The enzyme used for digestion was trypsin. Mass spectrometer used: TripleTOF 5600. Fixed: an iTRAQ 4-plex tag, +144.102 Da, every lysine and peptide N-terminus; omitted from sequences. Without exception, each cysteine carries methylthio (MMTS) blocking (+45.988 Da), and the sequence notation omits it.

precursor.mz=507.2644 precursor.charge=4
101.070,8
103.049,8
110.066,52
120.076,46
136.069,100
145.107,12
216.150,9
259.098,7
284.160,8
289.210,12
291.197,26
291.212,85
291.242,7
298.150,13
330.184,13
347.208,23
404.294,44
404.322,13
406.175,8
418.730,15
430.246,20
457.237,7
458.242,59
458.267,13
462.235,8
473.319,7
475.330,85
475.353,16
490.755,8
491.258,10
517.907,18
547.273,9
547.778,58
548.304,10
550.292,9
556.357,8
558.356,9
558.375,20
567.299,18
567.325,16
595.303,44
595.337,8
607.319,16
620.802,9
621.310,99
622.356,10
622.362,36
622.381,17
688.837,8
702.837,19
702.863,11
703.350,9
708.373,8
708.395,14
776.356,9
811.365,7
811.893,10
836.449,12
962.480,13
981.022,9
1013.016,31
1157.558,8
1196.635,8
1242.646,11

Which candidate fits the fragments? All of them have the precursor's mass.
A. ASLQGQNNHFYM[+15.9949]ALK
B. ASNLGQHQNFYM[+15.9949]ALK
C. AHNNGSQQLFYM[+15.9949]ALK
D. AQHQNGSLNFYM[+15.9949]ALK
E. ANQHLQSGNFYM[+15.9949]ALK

Chosen: E (ANQHLQSGNFYM[+15.9949]ALK).

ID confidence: 0.99
Assignments:
101.07,Q immonium
145.11,tag ion
216.15,b1
291.21,y1
330.18,b2
404.29,y2
418.73,b6^2
430.25,a3
458.24,b3
462.24,b7^2
475.33,y3
490.76,b8^2
491.26,b8^2+i
547.78,b9^2
558.38,y4-CH4SO
595.30,b4
621.31,b10^2
622.38,y4
702.84,b11^2
708.40,b5
776.36,b12^2
811.89,b13^2
836.45,b6
962.48,b8-H2O